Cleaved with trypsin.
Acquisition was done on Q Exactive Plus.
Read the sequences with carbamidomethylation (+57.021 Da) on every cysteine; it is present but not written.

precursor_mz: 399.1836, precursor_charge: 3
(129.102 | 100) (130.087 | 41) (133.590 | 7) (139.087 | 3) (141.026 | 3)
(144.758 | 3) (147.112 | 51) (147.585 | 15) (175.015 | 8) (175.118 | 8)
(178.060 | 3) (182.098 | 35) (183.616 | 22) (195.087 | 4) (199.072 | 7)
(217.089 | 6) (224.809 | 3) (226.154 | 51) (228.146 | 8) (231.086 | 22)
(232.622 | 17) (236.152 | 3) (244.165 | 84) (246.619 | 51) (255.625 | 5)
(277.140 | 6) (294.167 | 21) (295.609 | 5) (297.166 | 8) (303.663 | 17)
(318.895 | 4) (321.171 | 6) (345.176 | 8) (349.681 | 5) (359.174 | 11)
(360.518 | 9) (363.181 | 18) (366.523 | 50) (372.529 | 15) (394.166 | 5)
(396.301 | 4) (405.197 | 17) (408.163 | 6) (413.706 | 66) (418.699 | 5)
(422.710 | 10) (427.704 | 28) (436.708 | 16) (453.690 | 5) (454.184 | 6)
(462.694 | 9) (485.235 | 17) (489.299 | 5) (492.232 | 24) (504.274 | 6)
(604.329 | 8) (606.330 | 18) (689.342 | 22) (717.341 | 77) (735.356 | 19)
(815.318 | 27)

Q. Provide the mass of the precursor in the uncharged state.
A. Result 1194.529 Da; calc: (m/z − 1.00728) × 3.

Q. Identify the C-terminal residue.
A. K = lysine.

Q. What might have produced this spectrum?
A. HRS(ph)EPQHPK
Posterior probability: 99%

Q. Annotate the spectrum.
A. 147.112 [y1], 244.165 [y2], 606.330 [y5], 294.167 [b2], 147.585 [b2^2+], 231.086 [b3^2+], 295.609 [b4^2+], 815.318 [b6], 408.163 [b6^2+], 129.102 [y1-H2O], 130.087 [y1-NH3], 226.154 [y2-H2O], 277.140 [b2-NH3], 182.098 [b3-H3PO4^2+], 492.232 [b4-H3PO4], 246.619 [b4-H3PO4^2+], 717.341 [b6-H3PO4], 359.174 [b6-H3PO4^2+], 427.704 [b7-H3PO4^2+], 366.523 [precursor-H3PO4^3+]

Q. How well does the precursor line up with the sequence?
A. m/z (calc) = 399.1838; error = -0.5 ppm.